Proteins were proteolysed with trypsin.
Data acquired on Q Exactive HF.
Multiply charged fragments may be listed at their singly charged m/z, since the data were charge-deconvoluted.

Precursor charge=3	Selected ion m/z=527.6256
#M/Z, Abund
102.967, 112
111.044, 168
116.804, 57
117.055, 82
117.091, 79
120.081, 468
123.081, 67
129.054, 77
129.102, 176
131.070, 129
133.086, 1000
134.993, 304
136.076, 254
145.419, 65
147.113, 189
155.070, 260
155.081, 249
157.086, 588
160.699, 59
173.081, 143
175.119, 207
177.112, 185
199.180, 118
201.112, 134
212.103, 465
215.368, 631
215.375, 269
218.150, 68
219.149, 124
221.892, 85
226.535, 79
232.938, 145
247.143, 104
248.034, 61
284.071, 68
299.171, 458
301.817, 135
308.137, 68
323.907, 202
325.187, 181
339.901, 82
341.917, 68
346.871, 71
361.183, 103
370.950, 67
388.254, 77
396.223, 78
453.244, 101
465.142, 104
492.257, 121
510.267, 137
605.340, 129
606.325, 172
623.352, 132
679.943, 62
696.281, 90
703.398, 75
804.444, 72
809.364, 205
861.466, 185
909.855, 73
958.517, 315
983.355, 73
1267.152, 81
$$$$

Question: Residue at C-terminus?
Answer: Residue: lysine (K).

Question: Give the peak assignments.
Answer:
- y1-H2O, 129.102
- y1, 147.113
- y2, 218.150
- b3, 299.171
- internal PNL, 325.187
- y4, 388.254
- b4, 396.223
- b5-H2O, 492.257
- b5, 510.267
- b6-H2O, 605.340
- b6-NH3, 606.325
- b6, 623.352
- y7, 703.398
- y8, 804.444
- y9, 861.466
- y10, 958.517

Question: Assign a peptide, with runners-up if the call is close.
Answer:
1) QAVPNLPGTSIDAVAK	99%

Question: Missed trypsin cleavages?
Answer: The peptide contains none.